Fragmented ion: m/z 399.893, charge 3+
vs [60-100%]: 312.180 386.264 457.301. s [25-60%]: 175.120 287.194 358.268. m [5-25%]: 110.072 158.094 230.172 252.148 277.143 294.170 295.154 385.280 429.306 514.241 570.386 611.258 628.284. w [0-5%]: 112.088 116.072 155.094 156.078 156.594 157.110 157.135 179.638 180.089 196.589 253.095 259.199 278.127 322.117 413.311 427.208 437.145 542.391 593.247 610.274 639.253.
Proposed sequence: [TMT6plex]-GVAINSDHR
Reliability: 99%
Modifications: a TMT 6/10/11-plex tag on the N-terminus
Chemical formula: C47[13C]4H85N16[15N]O16
Monoisotopic mass: 1196.6465 Da
Intensity explained: 91%
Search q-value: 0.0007
From protein: Protein-arginine kinase (mcsB, B8G1T2)
Location: 103-111
Species: Desulfitobacterium hafniense
Ions assigned: y1 175.120, y2 312.180, y2^2+ 156.594, y3 427.208, y4 514.241, y5 628.284, b1 287.194, b2 386.264, b3 457.301, b4 570.386, y1-18 157.110, y1-17 158.094, y2-18 294.170, y2-17 295.154, y5-18 610.274, y5-17 611.258, a1 259.199, a2 358.268, a3 429.306, a4 542.391, internal-DH 253.095, imm H 110.072, imm R-17 112.088, cleaved tag 230.172

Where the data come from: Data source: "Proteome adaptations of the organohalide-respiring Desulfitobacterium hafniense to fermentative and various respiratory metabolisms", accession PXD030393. The origin of the sample is Desulfitobacterium hafniense DCB-2. Sample conditions: strain: DCB-2; material: cells; extract: OFF-Gel peptide fraction; fraction: 10. The protein sample was treated with trypsin for digestion. Acquired on Orbitrap Fusion Lumos with HCD.